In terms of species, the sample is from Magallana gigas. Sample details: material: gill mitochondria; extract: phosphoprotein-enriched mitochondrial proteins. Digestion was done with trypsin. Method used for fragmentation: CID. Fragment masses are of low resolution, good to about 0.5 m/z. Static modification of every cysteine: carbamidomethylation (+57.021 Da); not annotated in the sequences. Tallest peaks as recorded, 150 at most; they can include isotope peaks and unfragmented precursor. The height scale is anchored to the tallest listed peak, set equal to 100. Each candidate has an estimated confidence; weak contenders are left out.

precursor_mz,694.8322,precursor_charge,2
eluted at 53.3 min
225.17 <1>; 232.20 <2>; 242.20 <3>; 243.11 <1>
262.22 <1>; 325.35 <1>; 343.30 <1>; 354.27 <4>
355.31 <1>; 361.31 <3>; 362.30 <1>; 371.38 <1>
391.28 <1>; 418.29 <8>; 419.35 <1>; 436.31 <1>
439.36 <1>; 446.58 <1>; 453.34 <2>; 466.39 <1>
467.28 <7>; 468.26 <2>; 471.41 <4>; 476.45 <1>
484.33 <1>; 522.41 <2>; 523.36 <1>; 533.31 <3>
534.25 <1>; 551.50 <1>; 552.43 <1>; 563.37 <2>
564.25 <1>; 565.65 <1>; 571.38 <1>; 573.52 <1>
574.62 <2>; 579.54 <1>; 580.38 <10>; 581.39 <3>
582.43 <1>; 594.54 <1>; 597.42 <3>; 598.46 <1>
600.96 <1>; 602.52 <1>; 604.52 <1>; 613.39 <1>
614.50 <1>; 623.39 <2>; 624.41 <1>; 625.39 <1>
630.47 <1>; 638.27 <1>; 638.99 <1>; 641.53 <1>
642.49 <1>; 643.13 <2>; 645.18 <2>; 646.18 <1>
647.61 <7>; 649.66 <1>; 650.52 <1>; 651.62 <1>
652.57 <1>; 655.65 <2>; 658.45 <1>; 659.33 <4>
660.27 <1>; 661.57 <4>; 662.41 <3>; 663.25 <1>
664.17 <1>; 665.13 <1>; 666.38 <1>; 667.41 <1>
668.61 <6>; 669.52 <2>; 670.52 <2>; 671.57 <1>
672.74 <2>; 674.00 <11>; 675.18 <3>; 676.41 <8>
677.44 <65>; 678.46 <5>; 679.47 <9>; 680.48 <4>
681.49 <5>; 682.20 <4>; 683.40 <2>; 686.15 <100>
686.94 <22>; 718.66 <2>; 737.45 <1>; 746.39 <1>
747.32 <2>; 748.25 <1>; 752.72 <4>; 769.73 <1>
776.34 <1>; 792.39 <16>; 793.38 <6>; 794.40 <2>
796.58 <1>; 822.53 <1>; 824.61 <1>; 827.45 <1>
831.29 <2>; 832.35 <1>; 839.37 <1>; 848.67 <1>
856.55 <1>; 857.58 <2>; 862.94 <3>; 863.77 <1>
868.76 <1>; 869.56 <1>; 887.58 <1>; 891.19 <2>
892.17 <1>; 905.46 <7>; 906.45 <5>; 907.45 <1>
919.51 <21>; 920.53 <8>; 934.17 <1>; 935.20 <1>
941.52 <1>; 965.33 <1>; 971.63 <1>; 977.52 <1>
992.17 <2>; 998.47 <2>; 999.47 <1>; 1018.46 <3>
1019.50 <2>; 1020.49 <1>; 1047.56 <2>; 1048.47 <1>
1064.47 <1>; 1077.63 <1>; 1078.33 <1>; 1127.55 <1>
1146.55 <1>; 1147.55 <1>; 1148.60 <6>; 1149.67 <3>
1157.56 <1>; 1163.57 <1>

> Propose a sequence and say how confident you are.
QNQLLVCDGEGR (0.99)

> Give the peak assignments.
354.27 [b3-NH3+], 355.31 [b3-NH3+ isotope], 361.31 [y3+], 362.30 [y3+ isotope], 418.29 [y4+], 419.35 [y4+ isotope], 453.34 [y8++], 467.28 [b4-NH3+], 468.26 [b4-NH3+ isotope], 533.31 [y5+], 534.25 [y5+ isotope], 580.38 [b5-NH3+], 581.39 [b5-NH3+ isotope], 597.42 [b5+], 598.46 [b5+ isotope], 676.41 [y6-NH3+], 679.47 [b6-NH3+], 680.48 [b6-NH3+ isotope], 686.15 [prec-H2O++], 792.39 [y7+], 793.38 [y7+ isotope], 905.46 [y8+], 906.45 [y8+ isotope], 1018.46 [y9+], 1019.50 [y9+ isotope]

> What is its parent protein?
Tripartite motif-containing protein 56 (A0A8W8NFZ2), residues 733 to 744 (shared; other genes: 2).

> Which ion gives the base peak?
The peak at m/z 686.15 is assigned to prec-H2O++, which represents the whole peptide after loss of water.

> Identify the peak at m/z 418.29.
The annotation at m/z 418.29 is y4+, which stands for the last 4 residues (GEGR), charge 1+.

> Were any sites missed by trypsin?
Missed sites: 0.